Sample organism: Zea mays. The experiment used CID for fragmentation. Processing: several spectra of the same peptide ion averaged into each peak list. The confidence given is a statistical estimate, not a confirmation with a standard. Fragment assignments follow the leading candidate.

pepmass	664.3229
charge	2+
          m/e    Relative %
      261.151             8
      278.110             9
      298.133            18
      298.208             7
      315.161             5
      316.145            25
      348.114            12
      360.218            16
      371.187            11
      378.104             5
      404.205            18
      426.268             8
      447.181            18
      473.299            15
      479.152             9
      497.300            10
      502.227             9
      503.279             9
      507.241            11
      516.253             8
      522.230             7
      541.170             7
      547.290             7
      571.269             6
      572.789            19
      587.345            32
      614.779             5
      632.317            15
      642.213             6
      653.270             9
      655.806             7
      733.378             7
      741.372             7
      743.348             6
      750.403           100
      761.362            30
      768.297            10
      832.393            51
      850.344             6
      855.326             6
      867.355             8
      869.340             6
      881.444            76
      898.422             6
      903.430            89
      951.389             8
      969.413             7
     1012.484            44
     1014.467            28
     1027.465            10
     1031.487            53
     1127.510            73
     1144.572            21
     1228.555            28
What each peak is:
261.151: y2
278.110: internal YN
298.133: b3-H2O
316.145: b3
348.114: internal TDM
360.218: y3
378.104: internal DMM
447.181: b4
473.299: y4
479.152: internal TDMM
522.230: internal MYNL
541.170: internal DMMY
587.345: y5
614.779: y10++
655.806: precursor-NH3++
733.378: y6-NH3
750.403: y6
855.326: b7
881.444: y7
951.389: b8-NH3
1012.484: y8
1127.510: y9
1228.555: y10
Likeliest peptide: VTDMMYNLVNK - 0.99
Chemical formula: C57H94N14O18S2
Species: Zea mays